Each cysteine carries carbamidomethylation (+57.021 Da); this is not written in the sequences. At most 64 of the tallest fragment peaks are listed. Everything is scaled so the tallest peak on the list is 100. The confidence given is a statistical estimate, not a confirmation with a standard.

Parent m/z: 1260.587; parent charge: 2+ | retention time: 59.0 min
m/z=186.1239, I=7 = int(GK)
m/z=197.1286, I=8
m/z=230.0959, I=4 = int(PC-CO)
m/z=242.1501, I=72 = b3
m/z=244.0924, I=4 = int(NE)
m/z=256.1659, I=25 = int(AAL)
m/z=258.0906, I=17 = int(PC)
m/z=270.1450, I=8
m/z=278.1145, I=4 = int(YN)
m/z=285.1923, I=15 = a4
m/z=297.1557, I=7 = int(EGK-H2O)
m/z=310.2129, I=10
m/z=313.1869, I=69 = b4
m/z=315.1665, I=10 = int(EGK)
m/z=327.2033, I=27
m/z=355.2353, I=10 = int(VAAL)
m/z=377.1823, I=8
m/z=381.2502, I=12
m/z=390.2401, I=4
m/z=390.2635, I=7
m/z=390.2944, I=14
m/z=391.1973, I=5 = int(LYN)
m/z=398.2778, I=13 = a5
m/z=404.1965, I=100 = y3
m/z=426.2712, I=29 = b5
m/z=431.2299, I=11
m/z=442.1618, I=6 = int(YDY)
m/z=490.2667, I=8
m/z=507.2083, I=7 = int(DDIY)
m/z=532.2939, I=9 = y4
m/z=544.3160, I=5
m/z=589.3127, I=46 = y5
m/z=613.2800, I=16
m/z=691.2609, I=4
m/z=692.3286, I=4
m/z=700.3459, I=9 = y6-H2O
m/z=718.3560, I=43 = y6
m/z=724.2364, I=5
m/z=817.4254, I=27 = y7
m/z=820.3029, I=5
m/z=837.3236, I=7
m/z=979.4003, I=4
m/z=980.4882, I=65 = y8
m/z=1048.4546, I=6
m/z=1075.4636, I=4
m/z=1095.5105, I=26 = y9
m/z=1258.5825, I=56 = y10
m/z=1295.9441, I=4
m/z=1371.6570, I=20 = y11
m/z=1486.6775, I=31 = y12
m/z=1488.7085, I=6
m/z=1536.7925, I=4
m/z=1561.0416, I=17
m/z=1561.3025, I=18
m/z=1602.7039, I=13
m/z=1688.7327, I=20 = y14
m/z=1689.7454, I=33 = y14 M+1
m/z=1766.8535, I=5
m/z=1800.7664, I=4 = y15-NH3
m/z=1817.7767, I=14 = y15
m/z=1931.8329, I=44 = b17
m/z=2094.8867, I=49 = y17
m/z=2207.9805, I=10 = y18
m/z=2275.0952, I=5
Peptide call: AVAALYNESDDIYDYVEGKPCK
Assignment confidence: 99%
Other contenders: none found
Modified residues: only the fixed ones | Share of listed intensity explained: 78% | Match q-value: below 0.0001 | From protein: Alcohol dehydrogenase, iron-dependent (FUT82_01120, A0A0B7GWS6) | Residues: 105-126 | Order not shown by the fragments: A1-A3, Y6-N7, S9-D10, P20-K22

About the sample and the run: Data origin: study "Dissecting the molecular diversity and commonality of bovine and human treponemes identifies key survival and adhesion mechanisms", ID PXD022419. Recorded for this sample: organism: Treponema phagedenis; material: cell pellet. Proteolysis was carried out with trypsin. Run on Q Exactive.